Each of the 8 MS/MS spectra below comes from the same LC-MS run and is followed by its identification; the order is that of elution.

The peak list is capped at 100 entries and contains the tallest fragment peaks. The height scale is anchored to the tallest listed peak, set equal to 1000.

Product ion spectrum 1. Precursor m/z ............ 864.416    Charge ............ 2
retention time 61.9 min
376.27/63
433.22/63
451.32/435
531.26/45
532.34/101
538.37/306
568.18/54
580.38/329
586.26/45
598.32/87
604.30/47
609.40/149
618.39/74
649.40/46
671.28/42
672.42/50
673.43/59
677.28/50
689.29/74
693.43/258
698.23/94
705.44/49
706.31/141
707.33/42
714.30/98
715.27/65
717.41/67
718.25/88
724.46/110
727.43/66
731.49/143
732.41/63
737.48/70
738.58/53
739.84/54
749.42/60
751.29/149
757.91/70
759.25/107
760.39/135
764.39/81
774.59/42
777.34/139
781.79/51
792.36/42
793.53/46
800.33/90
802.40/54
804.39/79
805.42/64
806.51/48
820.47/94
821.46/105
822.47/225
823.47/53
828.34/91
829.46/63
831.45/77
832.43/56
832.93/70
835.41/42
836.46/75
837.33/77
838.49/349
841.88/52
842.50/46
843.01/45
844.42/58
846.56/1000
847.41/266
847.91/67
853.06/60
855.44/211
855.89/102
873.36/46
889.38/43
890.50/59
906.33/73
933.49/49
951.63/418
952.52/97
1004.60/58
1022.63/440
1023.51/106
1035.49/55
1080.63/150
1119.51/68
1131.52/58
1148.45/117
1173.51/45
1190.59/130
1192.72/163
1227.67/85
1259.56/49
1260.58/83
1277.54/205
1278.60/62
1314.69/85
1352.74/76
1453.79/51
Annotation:
  451.32 y1 +K[TMTpro]
  580.38 y2 +E
  693.43 y3 +L
  822.47 y4 +E
  951.63 y5 +E
  1022.63 y6 +A
  1192.72 y8 +GL
  1352.74 y9 +C[Carbamidomethyl]
  1453.79 y10 +T
  727.43 y10^2
  376.27 b3 +NC[Carbamidomethyl]T
  706.31 b6 +C[Carbamidomethyl]GL
  777.34 b7 +A
  906.33 b8 +E
  1035.49 b9 +E
  1148.45 b10 +L
  1277.54 b11 +E
  933.49 y5-H2O
  1004.60 y6-H2O
  689.29 b6-NH3
  759.25 b7-H2O
  760.39 b7-NH3
  889.38 b8-NH3
  1131.52 b10-NH3
  1259.56 b11-H2O
  1260.58 b11-NH3
  855.44 prec-H2O^2
  707.33 b6 M+1
  823.47 y4 M+1
  952.52 y5 M+1
  1023.51 y6 M+1
  1278.60 b11 M+1
Likeliest peptide: NC[Carbamidomethyl]TC[Carbamidomethyl]GLAEELEK[TMTpro]
Match confidence: very high, 99%
Modifications: carbamidomethylation on C2, carbamidomethylation on C4 and a TMTpro tag on K12

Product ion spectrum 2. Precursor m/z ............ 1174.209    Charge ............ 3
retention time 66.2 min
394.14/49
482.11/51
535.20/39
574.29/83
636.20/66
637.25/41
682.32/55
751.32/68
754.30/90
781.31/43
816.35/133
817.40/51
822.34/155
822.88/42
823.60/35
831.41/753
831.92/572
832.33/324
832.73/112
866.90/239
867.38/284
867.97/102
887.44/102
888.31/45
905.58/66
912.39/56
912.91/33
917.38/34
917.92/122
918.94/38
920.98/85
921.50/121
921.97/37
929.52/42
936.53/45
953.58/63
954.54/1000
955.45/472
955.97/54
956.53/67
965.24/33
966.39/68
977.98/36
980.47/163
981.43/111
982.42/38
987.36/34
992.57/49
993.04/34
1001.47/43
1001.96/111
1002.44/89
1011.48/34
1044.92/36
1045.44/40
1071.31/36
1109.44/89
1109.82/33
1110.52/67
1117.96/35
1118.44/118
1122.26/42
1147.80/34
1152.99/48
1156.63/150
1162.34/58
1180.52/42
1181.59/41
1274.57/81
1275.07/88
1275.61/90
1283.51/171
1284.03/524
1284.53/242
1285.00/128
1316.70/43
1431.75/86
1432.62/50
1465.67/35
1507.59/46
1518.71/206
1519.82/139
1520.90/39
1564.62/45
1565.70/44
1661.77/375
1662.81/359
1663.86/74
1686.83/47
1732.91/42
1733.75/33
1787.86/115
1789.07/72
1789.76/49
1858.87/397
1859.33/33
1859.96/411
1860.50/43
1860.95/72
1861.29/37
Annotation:
  535.20 y4
  636.20 y5 +T
  751.32 y6 +D
  822.34 y7 +A
  980.47 y9 +GT
  1109.44 y10 +E
  1180.52 y11 +A
  1507.59 y14 +PDD
  754.30 y14^2
  1564.62 y15 +G
  1661.77 y16 +P
  831.41 y16^2
  866.90 y17^2 +A
  917.38 y18^2 +T
  1001.47 y20^2 +PA
  1044.92 y21^2 +S
  1284.03 y26^2
  574.29 b3 +[TMTpro]-GPD
  954.54 b7
  1316.70 b11
  1431.75 b12 +D
  1518.71 b13 +S
  1686.83 b15 +PA
  1787.86 b16 +T
  1858.87 b17 +A
  1274.57 y26-H2O^2
  936.53 b7-H2O
  920.98 b17-H2O^2
  955.45 b7 M+1
  981.43 y9 M+1
  1432.62 b12 M+1
  1519.82 b13 M+1
  1565.70 y15 M+1
  1662.81 y16 M+1
Likeliest peptide: [TMTpro]-GPDGPPEPPPADSPATAPGPDDAEGTADTSLC[Carbamidomethyl]R via the M+1 peak
Match confidence: very high, 99%
Modifications: a TMTpro tag on the N-terminus and carbamidomethylation on C32

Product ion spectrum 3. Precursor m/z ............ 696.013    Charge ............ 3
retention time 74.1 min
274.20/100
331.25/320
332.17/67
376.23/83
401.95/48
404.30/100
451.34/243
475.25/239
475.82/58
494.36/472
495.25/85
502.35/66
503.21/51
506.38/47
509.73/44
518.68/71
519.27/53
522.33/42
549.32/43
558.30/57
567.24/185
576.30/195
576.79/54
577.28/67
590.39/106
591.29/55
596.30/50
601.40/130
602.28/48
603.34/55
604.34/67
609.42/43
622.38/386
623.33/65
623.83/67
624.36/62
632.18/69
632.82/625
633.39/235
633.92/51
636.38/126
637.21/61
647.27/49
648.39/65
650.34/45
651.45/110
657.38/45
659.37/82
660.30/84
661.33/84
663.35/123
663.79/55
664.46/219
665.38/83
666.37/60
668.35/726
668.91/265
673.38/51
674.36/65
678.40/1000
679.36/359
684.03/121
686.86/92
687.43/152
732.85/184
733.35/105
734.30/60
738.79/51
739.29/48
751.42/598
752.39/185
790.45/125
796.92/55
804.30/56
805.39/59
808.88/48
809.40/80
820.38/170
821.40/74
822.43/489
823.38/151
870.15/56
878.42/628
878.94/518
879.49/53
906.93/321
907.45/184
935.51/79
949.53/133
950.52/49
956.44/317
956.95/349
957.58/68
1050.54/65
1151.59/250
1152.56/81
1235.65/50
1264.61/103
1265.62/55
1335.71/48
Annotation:
  274.20 y2 +VR
  331.25 y3 +G
  494.36 y4 +Y
  622.38 y5 +Q
  751.42 y6 +Q[Deamidated]
  822.43 y7 +A
  935.51 y8 +L
  1050.54 y9 +D
  404.30 b1 +[TMTpro]-V
  519.27 b2 +D
  590.39 b3 +A
  820.38 b5 +TE
  949.53 b6 +E
  475.25 b6^2
  1151.59 b8 +SD
  576.30 b8^2
  1264.61 b9 +L
  632.82 b9^2
  1335.71 b10 +A
  668.35 b10^2
  732.85 b11^2 +Q[Deamidated]
  796.92 b12^2 +Q
  878.42 b13^2 +Y
  906.93 b14^2 +G
  956.95 b15^2 +V
  604.34 y5-H2O
  805.39 y7-NH3
  673.38 b4-H2O
  567.24 b8-H2O^2
  659.37 b10-H2O^2
  376.23 y6^2 or a1
  495.25 y4 M+1
  623.33 y5 M+1
  752.39 y6 M+1
  821.40 b5 M+1
  823.38 y7 M+1
  950.52 b6 M+1
  1152.56 b8 M+1
  1265.62 b9 M+1
Likeliest peptide: [TMTpro]-VDATEESDLAQ[Deamidated]QYGVR
Match confidence: high, 95%
Modifications: a TMTpro tag on the N-terminus and deamidation on Q11

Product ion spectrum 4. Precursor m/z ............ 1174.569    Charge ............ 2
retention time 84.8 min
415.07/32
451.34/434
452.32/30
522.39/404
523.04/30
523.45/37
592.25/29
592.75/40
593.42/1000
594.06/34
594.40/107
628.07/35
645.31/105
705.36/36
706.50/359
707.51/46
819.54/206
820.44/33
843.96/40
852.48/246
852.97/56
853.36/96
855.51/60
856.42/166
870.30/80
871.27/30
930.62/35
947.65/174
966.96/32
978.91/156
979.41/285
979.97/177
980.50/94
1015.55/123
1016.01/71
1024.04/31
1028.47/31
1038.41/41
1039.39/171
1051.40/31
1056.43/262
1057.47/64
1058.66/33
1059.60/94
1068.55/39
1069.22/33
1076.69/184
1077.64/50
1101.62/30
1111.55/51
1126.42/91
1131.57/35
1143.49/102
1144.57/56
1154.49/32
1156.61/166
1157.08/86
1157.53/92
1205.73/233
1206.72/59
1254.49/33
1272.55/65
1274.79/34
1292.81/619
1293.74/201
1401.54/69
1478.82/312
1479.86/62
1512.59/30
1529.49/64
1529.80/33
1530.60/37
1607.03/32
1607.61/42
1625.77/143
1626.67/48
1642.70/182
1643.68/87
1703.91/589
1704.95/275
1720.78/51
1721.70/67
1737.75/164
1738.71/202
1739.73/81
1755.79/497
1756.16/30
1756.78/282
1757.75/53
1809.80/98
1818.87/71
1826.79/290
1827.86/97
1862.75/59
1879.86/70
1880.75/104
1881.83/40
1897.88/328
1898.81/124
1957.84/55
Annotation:
  451.34 y1 +K[TMTpro]
  522.39 y2 +A
  593.42 y3 +A
  706.50 y4 +I
  819.54 y5 +L
  947.65 y6 +Q
  1076.69 y7 +E
  1205.73 y8 +E
  1292.81 y9 +S
  1478.82 y10 +W
  1607.03 y11 +Q
  1703.91 y12 +P
  1024.04 y15^2 +NND
  645.31 b6
  870.30 b8 +PQ
  1056.43 b9 +W
  1143.49 b10 +S
  1272.55 b11 +E
  1401.54 b12 +E
  1529.49 b13 +Q
  1642.70 b14 +L
  1755.79 b15 +I
  1826.79 b16 +A
  1897.88 b17 +A
  930.62 y6-NH3
  1274.79 y9-H2O
  1038.41 b9-H2O
  1039.39 b9-NH3
  1126.42 b10-NH3
  1254.49 b11-H2O
  1512.59 b13-NH3
  1737.75 b15-H2O
  1738.71 b15-NH3
  1809.80 b16-NH3
  1879.86 b17-H2O
  1880.75 b17-NH3
  1028.47 a9
  852.48 y12^2 or b8-H2O
  1059.60 y16^2 or y7-NH3
  452.32 y1 M+1
  707.51 y4 M+1
  820.44 y5 M+1
  871.27 b8 M+1
  1057.47 b9 M+1
  1077.64 y7 M+1
  1144.57 b10 M+1
  1206.72 y8 M+1
  1293.74 y9 M+1
  1479.86 y10 M+1
  1643.68 b14 M+1
  1704.95 y12 M+1
  1739.73 b15-NH3 M+1
  1827.86 b16 M+1
  1881.83 b17-NH3 M+1
  1898.81 b17 M+1
Likeliest peptide: DDANNDPQWSEEQLIAAK[TMTpro]
Match confidence: very high, 99%
Modifications: a TMTpro tag on K18

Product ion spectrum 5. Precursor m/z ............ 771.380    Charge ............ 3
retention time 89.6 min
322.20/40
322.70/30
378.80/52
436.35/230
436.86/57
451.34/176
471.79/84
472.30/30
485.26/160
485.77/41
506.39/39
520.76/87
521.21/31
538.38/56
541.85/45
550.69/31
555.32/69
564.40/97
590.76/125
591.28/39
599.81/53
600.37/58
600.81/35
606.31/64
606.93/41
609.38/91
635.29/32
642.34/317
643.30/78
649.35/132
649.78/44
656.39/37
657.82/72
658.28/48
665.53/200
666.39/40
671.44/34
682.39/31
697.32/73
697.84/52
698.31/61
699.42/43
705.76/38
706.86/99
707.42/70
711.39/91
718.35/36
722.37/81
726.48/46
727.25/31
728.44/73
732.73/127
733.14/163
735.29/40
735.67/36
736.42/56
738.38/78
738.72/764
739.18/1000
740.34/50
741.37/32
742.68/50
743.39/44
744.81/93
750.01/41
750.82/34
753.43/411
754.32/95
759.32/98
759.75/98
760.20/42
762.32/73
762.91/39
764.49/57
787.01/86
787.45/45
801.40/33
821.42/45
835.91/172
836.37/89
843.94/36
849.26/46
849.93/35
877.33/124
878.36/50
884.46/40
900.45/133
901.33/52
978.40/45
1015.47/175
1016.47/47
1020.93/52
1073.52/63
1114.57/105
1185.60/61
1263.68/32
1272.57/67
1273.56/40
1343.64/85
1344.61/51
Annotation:
  642.34 y5
  900.45 y7 +EE
  1015.47 y8 +D
  1114.57 y9 +V
  1185.60 y10 +A
  1272.57 y11 +S
  1343.64 y12 +A
  485.26 b5^2
  520.76 b6^2 +A
  564.40 b7^2 +S
  649.35 b9^2 +AV
  706.86 b10^2 +D
  884.46 b13^2 +EEP
  753.43 y6-H2O
  378.80 b4-H3PO4^2
  436.35 b5-H3PO4^2
  471.79 b6-H3PO4^2
  590.76 b8-H2O^2
  657.82 b10-H3PO4^2
  722.37 b11-H3PO4^2
  835.91 b12^2 or b13-H3PO4^2
  739.18 prec-H3PO4^3
  754.32 y6-H2O M+1
  901.33 y7 M+1
  1016.47 y8 M+1
  1273.56 y11 M+1
  1344.61 y12 M+1
Likeliest peptide: [TMTpro]-RLS[Phospho]LDASAVDEEPC[Carbamidomethyl]LPR
Match confidence: high, 95%
Modifications: a TMTpro tag on the N-terminus, phosphorylation on S3 and carbamidomethylation on C14

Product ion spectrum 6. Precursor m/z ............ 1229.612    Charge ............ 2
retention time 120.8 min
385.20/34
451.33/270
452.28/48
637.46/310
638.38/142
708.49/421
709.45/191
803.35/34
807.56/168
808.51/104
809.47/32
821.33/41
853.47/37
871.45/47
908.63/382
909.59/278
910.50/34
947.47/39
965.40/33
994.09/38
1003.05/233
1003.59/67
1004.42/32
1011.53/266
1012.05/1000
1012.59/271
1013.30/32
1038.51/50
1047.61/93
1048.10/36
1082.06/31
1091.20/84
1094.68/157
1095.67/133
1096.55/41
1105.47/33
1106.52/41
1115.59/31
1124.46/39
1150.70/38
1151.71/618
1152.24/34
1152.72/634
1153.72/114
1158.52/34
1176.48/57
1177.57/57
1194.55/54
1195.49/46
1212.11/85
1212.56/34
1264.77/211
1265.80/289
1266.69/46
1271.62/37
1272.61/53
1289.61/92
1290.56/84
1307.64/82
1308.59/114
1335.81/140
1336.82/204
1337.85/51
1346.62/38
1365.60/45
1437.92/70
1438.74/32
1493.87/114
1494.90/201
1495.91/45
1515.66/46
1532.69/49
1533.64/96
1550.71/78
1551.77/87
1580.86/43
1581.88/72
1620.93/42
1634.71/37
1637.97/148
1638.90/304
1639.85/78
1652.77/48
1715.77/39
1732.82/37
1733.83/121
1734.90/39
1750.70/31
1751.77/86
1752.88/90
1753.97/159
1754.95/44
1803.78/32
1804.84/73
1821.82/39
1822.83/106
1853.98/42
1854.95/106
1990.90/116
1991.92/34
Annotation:
  451.33 y1 +K[TMTpro]
  637.46 y2 +W
  708.49 y3 +A
  807.56 y4 +V
  908.63 y5 +T
  1094.68 y6 +W
  1151.71 y7 +G
  1264.77 y8 +L
  1335.81 y9 +A
  1493.87 y11 +GT
  1580.86 y12 +S
  1637.97 y13 +G
  1853.98 y15 +TD
  1011.53 y17^2 +PA
  821.33 b8
  965.40 b10 +GS
  1194.55 b13 +GTA
  1307.64 b14 +L
  1550.71 b16 +GW
  1750.70 b18 +TV
  1821.82 b19 +A
  1620.93 y13-NH3
  803.35 b8-H2O
  947.47 b10-H2O
  1105.47 b12-H2O
  1106.52 b12-NH3
  1176.48 b13-H2O
  1289.61 b14-H2O
  1346.62 b15-H2O
  1532.69 b16-H2O
  1732.82 b18-H2O
  1803.78 b19-H2O
  452.28 y1 M+1
  638.38 y2 M+1
  709.45 y3 M+1
  808.51 y4 M+1
  909.59 y5 M+1
  1095.67 y6 M+1
  1195.49 b13 M+1
  1290.56 b14-H2O M+1
  1551.77 b16 M+1
Likeliest peptide: YDSAPATDGSGTALGWTVAWK[TMTpro]
Match confidence: very high, 99%
Modifications: a TMTpro tag on K21

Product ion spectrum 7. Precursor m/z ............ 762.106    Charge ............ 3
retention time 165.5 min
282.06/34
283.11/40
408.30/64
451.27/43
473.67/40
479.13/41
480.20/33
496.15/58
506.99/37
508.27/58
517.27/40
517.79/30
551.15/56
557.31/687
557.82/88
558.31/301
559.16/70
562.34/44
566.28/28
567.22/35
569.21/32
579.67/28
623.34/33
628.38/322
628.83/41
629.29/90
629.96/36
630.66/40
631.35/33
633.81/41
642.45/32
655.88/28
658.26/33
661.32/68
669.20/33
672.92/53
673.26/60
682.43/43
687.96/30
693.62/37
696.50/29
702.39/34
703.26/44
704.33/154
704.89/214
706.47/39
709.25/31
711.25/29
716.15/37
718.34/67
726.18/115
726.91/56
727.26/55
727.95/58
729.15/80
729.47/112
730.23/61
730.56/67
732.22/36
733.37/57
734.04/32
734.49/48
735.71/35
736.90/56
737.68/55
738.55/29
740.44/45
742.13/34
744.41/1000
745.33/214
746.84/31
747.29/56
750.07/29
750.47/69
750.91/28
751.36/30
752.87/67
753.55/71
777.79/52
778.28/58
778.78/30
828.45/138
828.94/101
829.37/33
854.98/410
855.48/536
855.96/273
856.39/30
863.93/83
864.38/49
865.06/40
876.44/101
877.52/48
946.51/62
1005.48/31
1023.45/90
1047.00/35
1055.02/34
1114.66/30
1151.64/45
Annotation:
  557.31 y5
  628.38 y6 +A
  729.47 y7 +T
  876.44 y8 +F
  1023.45 y9 +F
  1151.64 y10 +Q
  726.18 y13^2 +LSV
  562.34 b3 +[TMTpro]-AVS
  661.32 b4 +V
  946.51 b7 +TAL
  704.89 b11^2
  828.45 b13^2 +FT
  863.93 b14^2 +A
  744.41 b5-H2O
  557.82 b9-H2O^2
  854.98 b14-H2O^2
  745.33 b5-H2O M+1
  877.52 y8 M+1
Likeliest peptide: [TMTpro]-AVSVTALSVQFFTAPTLAR via the M+1 peak
Match confidence: very high, 99%
Modifications: a TMTpro tag on the N-terminus

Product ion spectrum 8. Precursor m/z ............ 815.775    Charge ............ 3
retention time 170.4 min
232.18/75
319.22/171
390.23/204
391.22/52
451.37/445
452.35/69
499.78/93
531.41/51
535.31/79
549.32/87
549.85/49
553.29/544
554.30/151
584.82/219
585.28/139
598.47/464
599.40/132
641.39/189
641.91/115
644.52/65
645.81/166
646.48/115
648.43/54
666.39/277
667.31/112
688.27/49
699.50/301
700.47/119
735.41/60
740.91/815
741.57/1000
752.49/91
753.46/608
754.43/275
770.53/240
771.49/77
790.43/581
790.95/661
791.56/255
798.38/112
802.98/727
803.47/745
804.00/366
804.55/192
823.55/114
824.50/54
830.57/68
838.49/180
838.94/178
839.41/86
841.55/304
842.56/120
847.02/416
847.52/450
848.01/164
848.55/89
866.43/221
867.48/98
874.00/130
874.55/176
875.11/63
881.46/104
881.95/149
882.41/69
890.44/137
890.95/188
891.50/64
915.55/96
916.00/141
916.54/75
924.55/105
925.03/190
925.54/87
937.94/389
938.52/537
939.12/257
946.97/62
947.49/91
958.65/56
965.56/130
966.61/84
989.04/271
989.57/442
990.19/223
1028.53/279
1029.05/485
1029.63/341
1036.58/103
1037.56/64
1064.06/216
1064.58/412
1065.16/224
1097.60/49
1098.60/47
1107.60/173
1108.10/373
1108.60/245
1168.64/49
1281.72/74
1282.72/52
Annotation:
  232.18 y2 +GR
  319.22 y3 +S
  390.23 y4 +A
  553.29 y5 +Y
  666.39 y6 +L
  753.46 y7 +S
  866.43 y8 +L
  965.56 y9 +V
  1036.58 y10 +A
  688.27 b4
  1097.60 b7 +M[Oxidation]YV
  1168.64 b8 +A
  1281.72 b9 +I
  740.91 b11^2 +QA
  790.43 b12^2 +V
  847.02 b13^2 +L
  890.44 b14^2 +S
  946.97 b15^2 +L
  1029.05 b16^2 +Y
  1064.06 b17^2 +A
  1107.60 b18^2 +S
  535.31 y5-H2O
  648.43 y6-H2O
  735.41 y7-H2O
  554.30 y5 M+1
  667.31 y6 M+1
  754.43 y7 M+1
  867.48 y8 M+1
  966.61 y9 M+1
  1037.56 y10 M+1
  1282.72 b9 M+1
Likeliest peptide: [TMTpro]-NTPAM[Oxidation]YVAIQAVLSLYASGR
Match confidence: high, 90%
Modifications: a TMTpro tag on the N-terminus and oxidation on M5

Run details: Species: Homo sapiens. The sample: strain: Ramos; material: cells; extract: streptavidin enrichment of probe-labelled proteins (protein-directed ABPP); method: TMT multiplex, MS3, Orbitrap; multiplexed conditions: DMSO or competitors FWG-1A, FWG-1B, FWG-2A, FWG-2B (50 µM, 3 h) followed by alkyne probes FWG-3A, FWG-3B, FWG-4A, FWG-4B (10 µM, 1 h); fraction: 03. The protein sample was treated with trypsin for digestion. How were the ions fragmented? By CID. Fragments were measured at unit resolution, so match them within 0.5 m/z.